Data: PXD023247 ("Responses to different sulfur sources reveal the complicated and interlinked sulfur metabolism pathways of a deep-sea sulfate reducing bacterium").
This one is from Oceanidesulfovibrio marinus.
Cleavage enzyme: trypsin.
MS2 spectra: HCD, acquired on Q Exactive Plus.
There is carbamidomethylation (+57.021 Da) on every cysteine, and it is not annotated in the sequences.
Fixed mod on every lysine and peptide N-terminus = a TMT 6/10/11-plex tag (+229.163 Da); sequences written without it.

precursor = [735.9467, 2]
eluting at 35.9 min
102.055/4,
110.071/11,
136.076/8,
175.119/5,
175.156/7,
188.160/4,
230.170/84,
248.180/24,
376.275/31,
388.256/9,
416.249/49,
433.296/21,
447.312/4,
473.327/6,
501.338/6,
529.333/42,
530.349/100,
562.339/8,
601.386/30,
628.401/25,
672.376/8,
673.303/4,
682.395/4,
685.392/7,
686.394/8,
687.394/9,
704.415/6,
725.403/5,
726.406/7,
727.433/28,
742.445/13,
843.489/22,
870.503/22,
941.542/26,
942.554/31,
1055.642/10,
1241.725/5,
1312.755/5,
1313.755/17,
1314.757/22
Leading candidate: WIVNQAPGK, probability 0.99
Modified residues: only the fixed ones | Theoretical neutral mass: 1469.8760 Da | Backbone bonds with an ion: 8 of 8 | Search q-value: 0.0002 | Species: Oceanidesulfovibrio marinus | Measured neutral mass: 1469.879 Da | Residues whose order the peaks leave open: none
Identified fragments: 230.170 whole tag, 376.275 y1, 388.256 a1, 416.249 b1, 433.296 y2, 501.338 a2, 529.333 b2, 530.349 y3, 601.386 y4, 628.401 b3, 727.433 prec-NH3++, 742.445 b4, 843.489 y6, 870.503 b5, 941.542 b6, 942.554 y7, 1055.642 y8